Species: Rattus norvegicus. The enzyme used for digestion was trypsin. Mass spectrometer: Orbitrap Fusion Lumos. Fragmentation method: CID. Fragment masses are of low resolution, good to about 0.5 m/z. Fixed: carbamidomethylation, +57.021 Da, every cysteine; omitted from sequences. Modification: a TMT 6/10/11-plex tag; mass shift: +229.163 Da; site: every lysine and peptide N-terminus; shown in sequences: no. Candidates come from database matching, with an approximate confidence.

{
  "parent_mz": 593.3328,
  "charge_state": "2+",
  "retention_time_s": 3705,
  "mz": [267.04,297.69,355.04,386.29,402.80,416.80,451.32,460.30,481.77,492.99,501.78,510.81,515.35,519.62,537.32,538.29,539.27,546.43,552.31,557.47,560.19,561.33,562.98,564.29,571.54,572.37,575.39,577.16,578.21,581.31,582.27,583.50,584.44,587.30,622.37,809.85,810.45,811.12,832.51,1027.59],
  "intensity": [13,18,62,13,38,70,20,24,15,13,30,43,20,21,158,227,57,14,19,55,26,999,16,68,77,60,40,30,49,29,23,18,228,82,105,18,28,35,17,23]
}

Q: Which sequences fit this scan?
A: RVHPISTM(+15.99), 99%

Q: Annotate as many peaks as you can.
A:
564.29 y5
386.29 b1
622.37 b3
832.51 b5
584.44 parent-H2O 2+

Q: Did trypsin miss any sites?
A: 1, after R1.

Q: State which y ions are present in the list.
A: y5.

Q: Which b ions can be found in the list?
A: b1, b3 and b5.